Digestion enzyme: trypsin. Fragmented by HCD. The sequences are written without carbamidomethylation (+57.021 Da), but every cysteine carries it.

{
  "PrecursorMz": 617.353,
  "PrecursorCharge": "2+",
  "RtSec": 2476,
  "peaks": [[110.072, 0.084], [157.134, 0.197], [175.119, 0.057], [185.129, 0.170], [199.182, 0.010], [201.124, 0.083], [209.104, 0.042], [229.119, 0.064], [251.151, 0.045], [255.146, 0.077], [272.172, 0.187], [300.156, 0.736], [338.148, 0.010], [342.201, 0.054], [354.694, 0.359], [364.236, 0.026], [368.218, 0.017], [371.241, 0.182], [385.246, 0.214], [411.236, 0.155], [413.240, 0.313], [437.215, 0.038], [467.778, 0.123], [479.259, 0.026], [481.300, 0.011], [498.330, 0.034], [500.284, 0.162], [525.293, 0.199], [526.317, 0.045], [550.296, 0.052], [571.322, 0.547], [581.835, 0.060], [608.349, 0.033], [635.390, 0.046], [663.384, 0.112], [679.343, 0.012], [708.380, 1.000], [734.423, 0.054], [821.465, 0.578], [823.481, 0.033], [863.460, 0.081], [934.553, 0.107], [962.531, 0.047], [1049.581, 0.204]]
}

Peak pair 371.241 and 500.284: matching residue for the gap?
Gap: 129.043 | Match: glutamate (E) | Residue mass: 129.043

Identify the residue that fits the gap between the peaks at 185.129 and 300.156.
The difference is 115.027, which corresponds to aspartate (D), residue mass 115.027.

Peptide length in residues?
Residue count: 11.

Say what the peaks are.
y1 +R = 175.119 | y2 +P = 272.172 | y3 +V = 371.241 | y4 +E = 500.284 | y5 +A = 571.322 | y6 +H = 708.380 | y6++ = 354.694 | y7 +L = 821.465 | y7++ = 411.236 | y8 +I = 934.553 | y8++ = 467.778 | y9 +D = 1049.581 | y9++ = 525.293 | y10++ +L = 581.835 | b2 +AL = 185.129 | b3 +D = 300.156 | b4 +I = 413.240 | b6 +LH = 663.384 | b7 +A = 734.423 | b8 +E = 863.460 | b9 +V = 962.531 | y2-NH3 = 255.146 | a2 = 157.134 | a4 = 385.246 | a6 = 635.390 | precursor-H2O++ = 608.349 | int LD-CO = 201.124 | int HA = 209.104 | int LD = 229.119 | int LH = 251.151 | int HAE = 338.148 | int LDI = 342.201 | int ILH = 364.236 | int HAEV = 437.215 | int DILH = 479.259 | Imm-H = 110.072

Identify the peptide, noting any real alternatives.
{"ALDILHAEVPR": "very high"}

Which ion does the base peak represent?
m/z 708.380, ion y6, the last 6 residues (HAEVPR), charge 1+.

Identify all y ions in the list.
y1, y2, y3, y4, y5, y6, y7, y8, y9 and y10.

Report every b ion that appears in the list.
b2, b3, b4, b6, b7, b8 and b9.